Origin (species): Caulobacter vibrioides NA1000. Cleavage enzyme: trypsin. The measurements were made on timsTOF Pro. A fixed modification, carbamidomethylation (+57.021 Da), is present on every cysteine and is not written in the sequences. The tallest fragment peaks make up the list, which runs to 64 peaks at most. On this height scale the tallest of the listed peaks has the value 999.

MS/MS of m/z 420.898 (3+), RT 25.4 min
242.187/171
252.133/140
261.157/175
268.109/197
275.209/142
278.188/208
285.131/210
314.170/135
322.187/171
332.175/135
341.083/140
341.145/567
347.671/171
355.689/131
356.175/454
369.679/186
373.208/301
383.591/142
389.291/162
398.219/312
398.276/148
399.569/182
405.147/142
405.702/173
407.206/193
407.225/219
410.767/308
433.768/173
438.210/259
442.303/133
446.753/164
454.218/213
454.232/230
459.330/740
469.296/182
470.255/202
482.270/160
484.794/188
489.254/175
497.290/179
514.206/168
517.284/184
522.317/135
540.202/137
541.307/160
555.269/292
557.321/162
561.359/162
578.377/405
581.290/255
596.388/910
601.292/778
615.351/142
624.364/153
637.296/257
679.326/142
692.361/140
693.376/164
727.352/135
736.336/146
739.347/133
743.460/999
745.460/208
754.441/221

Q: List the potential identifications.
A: M(+15.99)GAEIFHALKK [very strong]

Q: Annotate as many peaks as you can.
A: 275.209 y2+, 314.170 internal AEI, 322.187 internal HAL, 341.145 b4-CH4SO+, 356.175 internal FHA, 398.219 internal IFH, 405.147 b4+, 442.303 y4-NH3+, 454.232 b5-CH4SO+, 459.330 y4+, 557.321 y10++, 596.388 y5+, 743.460 y6+

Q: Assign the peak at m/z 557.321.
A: The ion observed at m/z 557.321 is y10++. It represents the last 10 residues (GAEIFHALKK), charge 2+.